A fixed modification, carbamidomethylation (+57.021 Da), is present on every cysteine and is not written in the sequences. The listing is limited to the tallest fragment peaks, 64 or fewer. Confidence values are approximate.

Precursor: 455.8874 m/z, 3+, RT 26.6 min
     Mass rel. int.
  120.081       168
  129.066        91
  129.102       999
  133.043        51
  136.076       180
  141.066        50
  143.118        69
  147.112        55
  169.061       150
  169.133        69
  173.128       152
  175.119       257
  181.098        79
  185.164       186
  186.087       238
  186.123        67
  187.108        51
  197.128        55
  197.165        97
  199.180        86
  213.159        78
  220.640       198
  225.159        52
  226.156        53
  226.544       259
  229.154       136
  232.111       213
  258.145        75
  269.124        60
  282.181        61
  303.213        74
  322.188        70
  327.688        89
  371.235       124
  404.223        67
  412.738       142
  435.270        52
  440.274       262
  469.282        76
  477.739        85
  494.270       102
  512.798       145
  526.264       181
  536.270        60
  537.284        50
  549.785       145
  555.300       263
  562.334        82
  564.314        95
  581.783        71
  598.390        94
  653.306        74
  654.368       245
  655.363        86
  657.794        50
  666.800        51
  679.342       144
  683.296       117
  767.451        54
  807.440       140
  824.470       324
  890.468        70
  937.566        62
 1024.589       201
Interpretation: GQEPM(ox)KDEIFR - 0.99
Molecular formula: C58H92N16O20S; Precursor mass error: +0.7 ppm; Backbone bonds with an ion: 9 of 10; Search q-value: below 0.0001; Protein match: Serine-pyruvate aminotransferase/archaeal aspartate aminotransferase (Ferpe_0342, H9UAE0); Order taken from the database: G1-Q2
Peaks accounted for:
m/z 120.081: immonium F
m/z 169.061: b2-NH3
m/z 175.119: y1
m/z 186.087: b2
m/z 322.188: y2
m/z 404.223: y6++
m/z 435.270: y3
m/z 477.739: y7++
m/z 494.270: y8-CH4SO++
m/z 526.264: y8++
m/z 564.314: y4
m/z 581.783: y9-H2O++
m/z 679.342: y5
m/z 807.440: y6
m/z 890.468: y7-CH4SO

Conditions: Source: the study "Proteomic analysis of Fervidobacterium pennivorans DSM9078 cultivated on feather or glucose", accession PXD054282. Biological source: Fervidobacterium pennivorans DSM 9078. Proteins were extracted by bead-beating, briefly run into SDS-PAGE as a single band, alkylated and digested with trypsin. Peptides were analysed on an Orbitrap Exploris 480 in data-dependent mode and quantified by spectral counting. Experimental condition: strain: DSM 9078; genome: CP003260. Proteolysis was carried out with trypsin. MS instrument: Orbitrap Exploris 480.